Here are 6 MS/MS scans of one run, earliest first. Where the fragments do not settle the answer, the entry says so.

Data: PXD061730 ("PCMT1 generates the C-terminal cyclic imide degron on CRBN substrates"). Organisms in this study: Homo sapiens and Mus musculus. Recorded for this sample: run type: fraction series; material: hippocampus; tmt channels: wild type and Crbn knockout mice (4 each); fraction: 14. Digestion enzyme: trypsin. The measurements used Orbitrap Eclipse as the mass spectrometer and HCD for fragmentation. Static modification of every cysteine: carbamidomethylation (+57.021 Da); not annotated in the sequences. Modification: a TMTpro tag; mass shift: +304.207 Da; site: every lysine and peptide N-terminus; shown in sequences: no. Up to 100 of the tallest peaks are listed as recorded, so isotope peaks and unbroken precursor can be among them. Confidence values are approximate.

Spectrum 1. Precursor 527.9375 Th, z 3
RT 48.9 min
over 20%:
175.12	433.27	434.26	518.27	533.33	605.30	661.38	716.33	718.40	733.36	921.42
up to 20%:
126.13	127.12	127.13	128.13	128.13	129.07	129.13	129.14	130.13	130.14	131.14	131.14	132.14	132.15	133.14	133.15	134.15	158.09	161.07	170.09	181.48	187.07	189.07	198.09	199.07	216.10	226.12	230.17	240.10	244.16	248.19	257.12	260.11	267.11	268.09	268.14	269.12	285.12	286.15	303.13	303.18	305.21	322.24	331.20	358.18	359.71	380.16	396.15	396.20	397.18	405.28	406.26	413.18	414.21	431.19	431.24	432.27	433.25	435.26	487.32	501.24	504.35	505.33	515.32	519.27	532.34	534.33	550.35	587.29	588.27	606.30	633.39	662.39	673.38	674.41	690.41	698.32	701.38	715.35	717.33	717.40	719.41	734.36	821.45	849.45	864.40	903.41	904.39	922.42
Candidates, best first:
1. Q[Deamidated]VQGMQSSQQR	0.70
2. QVQ[Deamidated]GMQSSQQR	0.25
Precursor neutral mass: 1580.791 Da
Fragment matches, taking the likeliest candidate: 126.13 -> tag reporter; 127.12 -> tag reporter; 127.13 -> tag reporter; 128.13 -> tag reporter; 128.13 -> tag reporter; 129.13 -> tag reporter; 129.14 -> tag reporter; 130.13 -> tag reporter; 130.14 -> tag reporter; 131.14 -> tag reporter; 131.14 -> tag reporter; 132.14 -> tag reporter; 132.15 -> tag reporter; 133.14 -> tag reporter; 133.15 -> tag reporter; 134.15 -> tag reporter; 158.09 -> y1-NH3+; 161.07 -> int(GM-CO); 175.12 -> y1+; 189.07 -> int(GM); 198.09 -> int(QS-H2O); 216.10 -> int(QS); 257.12 -> int(QQ); 260.11 -> int(MQ); 285.12 -> int(QSS-H2O); 286.15 -> y2-NH3+; 303.13 -> int(QSS); 303.18 -> y2+; 305.21 -> tag ion; 358.18 -> y6-H2O++; 406.26 -> a1+; 414.21 -> y3-NH3+; 431.19 -> int(QSSQ); 431.24 -> y3+; 434.26 -> b1+; 435.26 -> b1+ iso1; 501.24 -> y4-NH3+; 505.33 -> a2+; 515.32 -> b2-H2O+; 518.27 -> y4+; 519.27 -> y4+ iso1; 533.33 -> b2+; 534.33 -> b2+ iso1; 587.29 -> y5-H2O+; 588.27 -> y5-NH3+; 605.30 -> y5+; 606.30 -> y5+ iso1; 633.39 -> a3+; 661.38 -> b3+; 662.39 -> b3+ iso1; 690.41 -> a4+; 701.38 -> b4-NH3+; 715.35 -> y6-H2O+; 716.33 -> y6-NH3+; 717.33 -> y6-NH3+ iso1; 718.40 -> b4+; 719.41 -> b4+ iso1; 733.36 -> y6+; 734.36 -> y6+ iso1; 821.45 -> a5+; 849.45 -> b5+; 864.40 -> y7+; 903.41 -> y8-H2O+; 904.39 -> y8-NH3+; 921.42 -> y8+; 922.42 -> y8+ iso1

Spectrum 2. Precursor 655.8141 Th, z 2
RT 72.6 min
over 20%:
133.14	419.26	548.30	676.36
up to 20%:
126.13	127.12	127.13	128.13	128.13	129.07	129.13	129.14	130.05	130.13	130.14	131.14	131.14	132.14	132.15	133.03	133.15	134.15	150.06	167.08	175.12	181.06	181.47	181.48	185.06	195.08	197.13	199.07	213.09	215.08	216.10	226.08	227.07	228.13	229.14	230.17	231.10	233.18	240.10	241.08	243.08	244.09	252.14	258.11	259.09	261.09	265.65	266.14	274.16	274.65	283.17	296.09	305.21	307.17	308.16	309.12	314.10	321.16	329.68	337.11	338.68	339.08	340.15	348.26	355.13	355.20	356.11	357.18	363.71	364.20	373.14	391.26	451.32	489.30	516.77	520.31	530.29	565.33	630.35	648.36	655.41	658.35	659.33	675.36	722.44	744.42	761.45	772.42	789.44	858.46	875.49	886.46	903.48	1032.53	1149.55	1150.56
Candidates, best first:
1. NEQINEEM	0.99
Elemental formula: C47[13C]7H88N12[15N]2O21S
Precursor neutral mass: 1309.614 Da
Order not fixed by the main ion series: none
Fragment matches: 126.13 -> tag reporter; 127.12 -> tag reporter; 127.13 -> tag reporter; 128.13 -> tag reporter; 128.13 -> tag reporter; 129.13 -> tag reporter; 129.14 -> tag reporter; 130.13 -> tag reporter; 130.14 -> tag reporter; 131.14 -> tag reporter; 131.14 -> tag reporter; 132.14 -> tag reporter; 132.15 -> tag reporter; 133.14 -> tag reporter; 133.15 -> tag reporter; 134.15 -> tag reporter; 150.06 -> y1+; 216.10 -> int(NE-CO); 226.08 -> int(NE-H2O); 228.13 -> int(IN); 231.10 -> int(EE-CO); 240.10 -> int(EQ-H2O); 241.08 -> int(EE-H2O); 244.09 -> int(NE); 258.11 -> int(EQ); 259.09 -> int(EE); 261.09 -> y2-H2O+; 305.21 -> tag ion; 355.13 -> int(NEE-H2O); 357.18 -> int(INE); 373.14 -> int(NEE); 391.26 -> a1+; 419.26 -> b1+; 520.31 -> a2+; 530.29 -> b2-H2O+; 548.30 -> b2+; 648.36 -> a3+; 658.35 -> b3-H2O+; 659.33 -> b3-NH3+; 676.36 -> b3+; 761.45 -> a4+; 772.42 -> b4-NH3+; 789.44 -> b4+; 875.49 -> a5+; 886.46 -> b5-NH3+; 903.48 -> b5+; 1032.53 -> b6+

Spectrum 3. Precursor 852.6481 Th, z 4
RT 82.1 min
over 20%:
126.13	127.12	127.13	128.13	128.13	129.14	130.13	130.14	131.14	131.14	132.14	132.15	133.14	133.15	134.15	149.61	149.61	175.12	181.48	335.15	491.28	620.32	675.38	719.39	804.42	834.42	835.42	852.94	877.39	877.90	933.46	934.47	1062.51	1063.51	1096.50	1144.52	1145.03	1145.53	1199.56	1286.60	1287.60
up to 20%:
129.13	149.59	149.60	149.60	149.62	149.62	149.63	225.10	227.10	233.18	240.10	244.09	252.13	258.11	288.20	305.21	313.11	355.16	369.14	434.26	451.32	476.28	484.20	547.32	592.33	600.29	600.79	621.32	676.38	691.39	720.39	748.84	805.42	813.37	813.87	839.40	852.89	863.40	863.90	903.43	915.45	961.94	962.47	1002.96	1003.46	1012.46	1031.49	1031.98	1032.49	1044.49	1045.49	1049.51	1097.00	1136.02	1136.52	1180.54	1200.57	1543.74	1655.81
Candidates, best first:
1. GEEVDQSAPEQEQPATVSHEEEQASTIR and a sodium ion in place of a proton (+21.982 Da), position not fixed by the fragments	0.90
Precursor neutral mass: 3406.563 Da
Fragment matches: 126.13 -> tag reporter; 127.12 -> tag reporter; 127.13 -> tag reporter; 128.13 -> tag reporter; 128.13 -> tag reporter; 129.13 -> tag reporter; 129.14 -> tag reporter; 130.13 -> tag reporter; 130.14 -> tag reporter; 131.14 -> tag reporter; 131.14 -> tag reporter; 132.14 -> tag reporter; 132.15 -> tag reporter; 133.14 -> tag reporter; 133.15 -> tag reporter; 134.15 -> tag reporter; 175.12 -> y1+; 225.10 -> int(SH); 227.10 -> int(PE); 240.10 -> int(EQ-H2O); 244.09 -> int(DQ); 258.11 -> int(EQ); 288.20 -> y2+; 305.21 -> tag ion; 355.16 -> int(PEQ); 476.28 -> y4+; 491.28 -> b2+; 547.32 -> y5+; 592.33 -> a3+; 600.29 -> y10++; 600.79 -> y10++ iso1; 620.32 -> b3+; 621.32 -> b3+ iso1; 675.38 -> y6+; 676.38 -> y6+ iso1; 691.39 -> a4+; 719.39 -> b4+; 720.39 -> b4+ iso1; 804.42 -> y7+; 805.42 -> y7+ iso1; 834.42 -> b5+; 835.42 -> b5+ iso1; 915.45 -> y8-H2O+; 933.46 -> y8+; 934.47 -> y8+ iso1; 962.47 -> b6+; 1044.49 -> y9-H2O+; 1045.49 -> y9-H2O+ iso1; 1049.51 -> b7+; 1062.51 -> y9+; 1063.51 -> y9+ iso1; 1136.02 -> y20-NH3++; 1136.52 -> y20-NH3++ iso1; 1144.52 -> y20++; 1145.03 -> y20++ iso1; 1145.53 -> y20++ iso2; 1199.56 -> y10+; 1200.57 -> y10+ iso1; 1286.60 -> y11+; 1287.60 -> y11+ iso1

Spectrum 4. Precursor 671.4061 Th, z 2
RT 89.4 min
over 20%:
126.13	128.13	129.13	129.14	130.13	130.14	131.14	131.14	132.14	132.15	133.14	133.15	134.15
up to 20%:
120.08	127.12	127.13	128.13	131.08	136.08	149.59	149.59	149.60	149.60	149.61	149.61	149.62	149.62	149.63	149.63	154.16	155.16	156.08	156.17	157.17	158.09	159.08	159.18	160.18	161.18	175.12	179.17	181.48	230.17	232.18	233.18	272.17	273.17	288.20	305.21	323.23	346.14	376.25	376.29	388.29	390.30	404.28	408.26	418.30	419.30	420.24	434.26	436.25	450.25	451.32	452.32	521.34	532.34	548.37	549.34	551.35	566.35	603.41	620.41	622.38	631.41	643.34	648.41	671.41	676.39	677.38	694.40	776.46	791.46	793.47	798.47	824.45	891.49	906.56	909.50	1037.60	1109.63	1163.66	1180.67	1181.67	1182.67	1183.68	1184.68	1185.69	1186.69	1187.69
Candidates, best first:
1. ALGVMDK	0.60
Precursor neutral mass: 1340.798 Da
Fragment matches: 126.13 -> tag reporter; 127.12 -> tag reporter; 127.13 -> tag reporter; 128.13 -> tag reporter; 128.13 -> tag reporter; 129.13 -> tag reporter; 129.14 -> tag reporter; 130.13 -> tag reporter; 130.14 -> tag reporter; 131.14 -> tag reporter; 131.14 -> tag reporter; 132.14 -> tag reporter; 132.15 -> tag reporter; 133.14 -> tag reporter; 133.15 -> tag reporter; 134.15 -> tag reporter; 305.21 -> tag ion; 376.25 -> b1+; 451.32 -> y1+; 452.32 -> y1+ iso1; 566.35 -> y2+; 671.41 -> precursor++; 776.46 -> b5+; 891.49 -> b6+

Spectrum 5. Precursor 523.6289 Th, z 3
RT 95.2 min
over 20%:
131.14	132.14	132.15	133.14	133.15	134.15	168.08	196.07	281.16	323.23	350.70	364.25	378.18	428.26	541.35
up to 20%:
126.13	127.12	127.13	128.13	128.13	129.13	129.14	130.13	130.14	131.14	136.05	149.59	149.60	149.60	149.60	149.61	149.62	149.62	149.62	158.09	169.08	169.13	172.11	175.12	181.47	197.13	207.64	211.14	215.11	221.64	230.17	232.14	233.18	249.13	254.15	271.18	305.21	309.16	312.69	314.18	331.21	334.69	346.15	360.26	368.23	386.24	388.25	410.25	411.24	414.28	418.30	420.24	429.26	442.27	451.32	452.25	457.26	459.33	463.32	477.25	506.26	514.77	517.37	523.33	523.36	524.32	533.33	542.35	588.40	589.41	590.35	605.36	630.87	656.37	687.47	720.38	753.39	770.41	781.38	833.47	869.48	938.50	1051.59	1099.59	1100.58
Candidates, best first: none found
Precursor neutral mass: 1567.865 Da

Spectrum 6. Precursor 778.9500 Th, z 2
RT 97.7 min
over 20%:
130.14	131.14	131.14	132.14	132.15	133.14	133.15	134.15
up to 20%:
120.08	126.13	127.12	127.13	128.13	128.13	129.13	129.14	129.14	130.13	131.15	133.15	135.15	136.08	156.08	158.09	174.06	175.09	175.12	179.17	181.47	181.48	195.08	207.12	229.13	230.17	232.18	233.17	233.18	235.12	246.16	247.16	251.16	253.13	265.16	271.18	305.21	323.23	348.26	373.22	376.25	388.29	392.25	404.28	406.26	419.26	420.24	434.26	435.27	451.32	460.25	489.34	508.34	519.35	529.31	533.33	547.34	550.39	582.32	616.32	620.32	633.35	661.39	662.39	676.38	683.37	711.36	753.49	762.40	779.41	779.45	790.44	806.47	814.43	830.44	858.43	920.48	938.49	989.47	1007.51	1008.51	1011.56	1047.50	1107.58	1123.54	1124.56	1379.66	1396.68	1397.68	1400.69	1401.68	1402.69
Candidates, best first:
1. EINQW[Dioxidation]VK	0.40
Precursor neutral mass: 1555.885 Da
Fragment matches: 126.13 -> tag reporter; 127.12 -> tag reporter; 127.13 -> tag reporter; 128.13 -> tag reporter; 128.13 -> tag reporter; 129.13 -> tag reporter; 129.14 -> tag reporter; 129.14 -> tag reporter; 130.13 -> tag reporter; 130.14 -> tag reporter; 131.14 -> tag reporter; 131.14 -> tag reporter; 131.15 -> tag reporter; 132.14 -> tag reporter; 132.15 -> tag reporter; 133.14 -> tag reporter; 133.15 -> tag reporter; 133.15 -> tag reporter; 134.15 -> tag reporter; 135.15 -> tag reporter; 305.21 -> tag ion; 406.26 -> a1+; 434.26 -> b1+; 451.32 -> y1+; 519.35 -> a2+; 547.34 -> b2+; 550.39 -> y2+; 661.39 -> b3+; 662.39 -> b3+ iso1; 1007.51 -> b5+